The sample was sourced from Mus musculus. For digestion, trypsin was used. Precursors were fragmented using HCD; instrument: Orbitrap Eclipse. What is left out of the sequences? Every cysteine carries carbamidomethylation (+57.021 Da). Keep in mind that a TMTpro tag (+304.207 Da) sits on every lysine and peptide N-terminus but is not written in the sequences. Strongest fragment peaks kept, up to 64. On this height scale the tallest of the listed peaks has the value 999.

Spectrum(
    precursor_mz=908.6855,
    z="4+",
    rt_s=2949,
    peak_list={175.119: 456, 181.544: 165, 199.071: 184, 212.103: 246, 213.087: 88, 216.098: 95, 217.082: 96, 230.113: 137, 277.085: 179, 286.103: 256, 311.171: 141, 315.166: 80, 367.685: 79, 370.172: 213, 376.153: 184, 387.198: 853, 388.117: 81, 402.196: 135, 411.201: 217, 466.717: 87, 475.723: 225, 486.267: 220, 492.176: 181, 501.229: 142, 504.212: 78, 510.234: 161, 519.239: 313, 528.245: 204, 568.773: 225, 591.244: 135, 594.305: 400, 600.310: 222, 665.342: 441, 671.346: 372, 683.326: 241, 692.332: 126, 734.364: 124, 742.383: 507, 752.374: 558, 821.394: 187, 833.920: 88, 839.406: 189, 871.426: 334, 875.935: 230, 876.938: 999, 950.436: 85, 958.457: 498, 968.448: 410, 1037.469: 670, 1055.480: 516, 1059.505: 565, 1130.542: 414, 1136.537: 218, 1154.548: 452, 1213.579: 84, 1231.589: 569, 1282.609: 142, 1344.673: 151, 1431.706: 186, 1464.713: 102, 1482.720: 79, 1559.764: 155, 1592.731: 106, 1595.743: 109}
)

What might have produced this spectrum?
* SSDASSESVQTVSQM(ox)EVQSLTATSEAANVPDR [99%]

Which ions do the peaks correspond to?
m/z 175.119: y1
m/z 387.198: y3
m/z 486.267: y4
m/z 600.310: y5
m/z 671.346: y6
m/z 742.383: y7
m/z 871.426: y8
m/z 958.457: y9
m/z 1059.505: y10
m/z 1130.542: y11
m/z 1231.589: y12
m/z 1344.673: y13
m/z 1431.706: y14
m/z 1559.764: y15
m/z 594.305: b3
m/z 665.342: b4
m/z 752.374: b5
m/z 839.406: b6
m/z 968.448: b7
m/z 1055.480: b8
m/z 1154.548: b9
m/z 1282.609: b10
m/z 1482.720: b12
m/z 370.172: y3-NH3
m/z 1213.579: y12-H2O
m/z 734.364: b5-H2O
m/z 821.394: b6-H2O
m/z 950.436: b7-H2O
m/z 1037.469: b8-H2O
m/z 1136.537: b9-H2O
m/z 1464.713: b12-H2O
m/z 199.071: internal-SE-H2O
m/z 212.103: internal-QT-H2O
m/z 213.087: internal-PD
m/z 216.098: internal-SQ
m/z 217.082: internal-SE
m/z 230.113: internal-QT
m/z 277.085: internal-M(ox)E
m/z 311.171: internal-NVP
m/z 315.166: internal-SVQ
m/z 376.153: internal-M(ox)EV
m/z 492.176: internal-SQM(ox)E
m/z 504.212: internal-QM(ox)EV